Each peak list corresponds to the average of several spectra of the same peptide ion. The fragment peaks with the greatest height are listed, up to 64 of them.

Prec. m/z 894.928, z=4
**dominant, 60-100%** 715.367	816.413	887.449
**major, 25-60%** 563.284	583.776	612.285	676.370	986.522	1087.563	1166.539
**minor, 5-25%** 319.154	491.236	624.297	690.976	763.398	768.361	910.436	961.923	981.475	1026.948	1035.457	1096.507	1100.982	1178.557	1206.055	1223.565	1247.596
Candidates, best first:
#1 HTAPGVLSM[Oxidation]ANAGPNTN[Deamidated]GSQFFIC[Carbamidomethyl]TVATPWLDGK: probable, 85%
#2 HTAPGVLSM[Oxidation]ANAGPNTNGSQ[Deamidated]FFIC[Carbamidomethyl]TVATPWLDGK: unlikely, 5%
#3 HTAPGVLSM[Oxidation]ANAGPN[Deamidated]TNGSQFFIC[Carbamidomethyl]TVATPWLDGK: unlikely, 5%
PTMs: oxidation on M9, deamidation on N17 and carbamidomethylation on C24
Chemical formula: C157H238N42O50S2
Calculated mass: 3575.6813 Da
Backbone bonds with an ion: 17 of 33
Order not fixed by the main ion series: H1-V6, N11-A12, P14-T16, N17-Q20, F22-I23, P29-L31, D32-K34
Marked peaks (top candidate): y3+ at 319.15; b10++ at 491.24; b6+ at 563.28; b12++ at 583.78; b13++ at 612.29; y11++ at 624.30; b7+ at 676.37; y6+ at 715.37; b8+ at 763.40; b16++ at 768.36; y7+ at 816.41; y8+ at 887.45; b9+ at 910.44; b20++ at 961.92; b10+ at 981.48; y9+ at 986.52; b21-NH3++ at 1026.95; b21++ at 1035.46; y10+ at 1087.56; b12+ at 1166.54; y22++ at 1206.06; b13+ at 1223.57; y11+ at 1247.60

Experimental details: Sample species: Zea mays. Fragmentation by CID.